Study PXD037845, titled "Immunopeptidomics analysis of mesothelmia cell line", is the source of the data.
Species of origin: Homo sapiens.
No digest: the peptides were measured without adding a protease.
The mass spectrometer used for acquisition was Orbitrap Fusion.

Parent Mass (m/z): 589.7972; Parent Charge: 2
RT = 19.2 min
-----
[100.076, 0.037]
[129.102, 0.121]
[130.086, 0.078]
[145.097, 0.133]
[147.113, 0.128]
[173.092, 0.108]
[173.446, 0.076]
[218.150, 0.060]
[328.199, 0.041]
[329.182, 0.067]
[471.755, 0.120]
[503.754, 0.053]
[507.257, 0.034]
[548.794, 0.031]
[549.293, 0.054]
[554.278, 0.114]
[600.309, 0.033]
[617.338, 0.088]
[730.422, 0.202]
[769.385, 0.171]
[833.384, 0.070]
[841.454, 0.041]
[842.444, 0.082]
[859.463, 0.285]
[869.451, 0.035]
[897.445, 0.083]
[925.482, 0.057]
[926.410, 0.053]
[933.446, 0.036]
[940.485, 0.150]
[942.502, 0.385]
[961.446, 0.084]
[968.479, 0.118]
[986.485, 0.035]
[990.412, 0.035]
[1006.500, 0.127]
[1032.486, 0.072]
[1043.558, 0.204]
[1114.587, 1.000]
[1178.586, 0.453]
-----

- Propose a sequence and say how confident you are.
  {"ATM(ox)ELRDQAK": "99%"}

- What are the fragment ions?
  {"y1-H2O": 129.10, "y1-NH3": 130.09, "a2": 145.10, "y1": 147.11, "b2": 173.09, "y2": 218.15, "y3-H2O": 328.20, "y3-NH3": 329.18, "y8-CH4SO++": 471.76, "y8++": 503.75, "y9++": 554.28, "y5-NH3": 600.31, "y5": 617.34, "y6": 730.42, "b7-CH4SO": 769.39, "b7": 833.38, "y7-H2O": 841.45, "y7-NH3": 842.44, "y7": 859.46, "b8-CH4SO": 897.45, "a8": 933.45, "y8-CH4SO": 942.50, "b8": 961.45, "b9-CH4SO": 968.48, "y8": 1006.50, "b9": 1032.49, "precursor": 1178.59}

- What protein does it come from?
  Acyl-CoA dehydrogenase family member 11 (ACAD11, Q709F0), residues 765 to 774.

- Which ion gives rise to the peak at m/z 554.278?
  m/z: 554.278 | Ion: y9++ | Description: the last 9 residues (TMELRDQAK), charge 2+

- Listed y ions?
  y1, y2, y5, y6, y7, y8 and y9.